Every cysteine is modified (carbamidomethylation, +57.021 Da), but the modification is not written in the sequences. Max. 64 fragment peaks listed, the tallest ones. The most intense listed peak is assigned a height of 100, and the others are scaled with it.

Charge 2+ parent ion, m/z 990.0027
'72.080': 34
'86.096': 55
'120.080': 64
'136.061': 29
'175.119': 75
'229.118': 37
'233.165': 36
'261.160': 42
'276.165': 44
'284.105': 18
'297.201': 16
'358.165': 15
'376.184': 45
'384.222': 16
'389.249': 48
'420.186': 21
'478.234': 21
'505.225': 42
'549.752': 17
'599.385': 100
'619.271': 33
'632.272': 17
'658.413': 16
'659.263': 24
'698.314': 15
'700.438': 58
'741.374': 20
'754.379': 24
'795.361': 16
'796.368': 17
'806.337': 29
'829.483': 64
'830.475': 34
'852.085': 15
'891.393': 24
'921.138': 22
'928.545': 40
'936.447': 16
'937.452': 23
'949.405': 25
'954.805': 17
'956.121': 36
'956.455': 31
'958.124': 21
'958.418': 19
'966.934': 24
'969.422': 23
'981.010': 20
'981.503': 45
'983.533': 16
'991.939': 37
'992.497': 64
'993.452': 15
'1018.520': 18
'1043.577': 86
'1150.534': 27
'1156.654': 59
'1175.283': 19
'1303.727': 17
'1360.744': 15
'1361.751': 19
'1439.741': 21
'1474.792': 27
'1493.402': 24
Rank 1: FLDENGFLDVETPILTR
Confidence: very strong
Modified residues: none
Calculated mass: 1978.0048 Da
Explained intensity: 60%
Protein: Aspartate--tRNA(Asp/Asn) ligase (aspS, A0ABR6VB90)
Location: 154-170
Protein's organism: Pseudomonas taiwanensis
Observed mass: 1977.991 Da
Identified fragments: 72.08 -> imm V | 86.10 -> imm L/I | 120.08 -> imm F | 175.12 -> y1 | 229.12 -> internal LD | 233.17 -> a2 | 261.16 -> b2 | 276.17 -> y2 | 376.18 -> b3 | 389.25 -> y3 | 505.23 -> b4 | 599.39 -> y5 | 619.27 -> b5 | 659.26 -> b6-NH3 | 700.44 -> y6 | 806.34 -> b7-NH3 | 829.48 -> y7 | 928.55 -> y8 | 936.45 -> b8 | 981.01 -> prec-H2O^2 | 981.50 -> prec-NH3^2 | 1043.58 -> y9 | 1150.53 -> b10 | 1156.65 -> y10 | 1303.73 -> y11 | 1360.74 -> y12 | 1361.75 -> y12 iso1 | 1474.79 -> y13

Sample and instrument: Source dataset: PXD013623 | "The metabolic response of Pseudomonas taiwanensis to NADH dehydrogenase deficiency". Origin (species): Pseudomonas taiwanensis. Sample conditions: strain: VLB120; material: cells. Digested with trypsin. Which instrument? 6550 iFunnel Q-TOF LC/MS.